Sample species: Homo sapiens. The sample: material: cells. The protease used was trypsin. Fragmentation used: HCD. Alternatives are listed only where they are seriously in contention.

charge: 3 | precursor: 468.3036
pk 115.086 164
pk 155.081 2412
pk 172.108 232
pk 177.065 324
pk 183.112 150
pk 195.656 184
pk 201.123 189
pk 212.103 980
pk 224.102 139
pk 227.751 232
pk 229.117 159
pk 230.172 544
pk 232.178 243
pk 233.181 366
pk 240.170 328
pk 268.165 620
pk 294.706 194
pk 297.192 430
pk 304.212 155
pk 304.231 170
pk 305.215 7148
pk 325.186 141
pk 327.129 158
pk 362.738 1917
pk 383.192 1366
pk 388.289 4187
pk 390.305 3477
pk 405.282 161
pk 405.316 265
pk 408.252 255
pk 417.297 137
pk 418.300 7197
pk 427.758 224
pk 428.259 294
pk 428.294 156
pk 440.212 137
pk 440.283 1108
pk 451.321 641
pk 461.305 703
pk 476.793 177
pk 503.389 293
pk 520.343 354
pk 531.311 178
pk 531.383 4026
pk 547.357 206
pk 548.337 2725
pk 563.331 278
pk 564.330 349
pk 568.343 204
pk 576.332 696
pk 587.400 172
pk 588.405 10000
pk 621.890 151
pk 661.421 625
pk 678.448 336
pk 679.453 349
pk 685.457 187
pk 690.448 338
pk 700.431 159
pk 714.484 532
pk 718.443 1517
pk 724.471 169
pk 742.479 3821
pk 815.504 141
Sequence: (tmtpro)-ILGPGLN(-nh3)K(tmtpro) (confidence 0.75) / another sequence or form (confidence 0.25)
Observed mass: 1401.889 Da
Peak identities: 155.08 = int GP, 212.10 = int GPG, 268.17 = int LGP, 305.22 = intact tag, 325.19 = int LGPG, 390.31 = a1, 408.25 = y5++, 418.30 = b1, 451.32 = y1, 503.39 = a2, 531.31 = y2-NH3, 531.38 = b2, 548.34 = y2, 588.41 = b3, 661.42 = y3, 685.46 = b4, 700.43 = y4-H2O, 714.48 = a5, 718.44 = y4, 724.47 = b5-H2O, 742.48 = b5, 815.50 = y5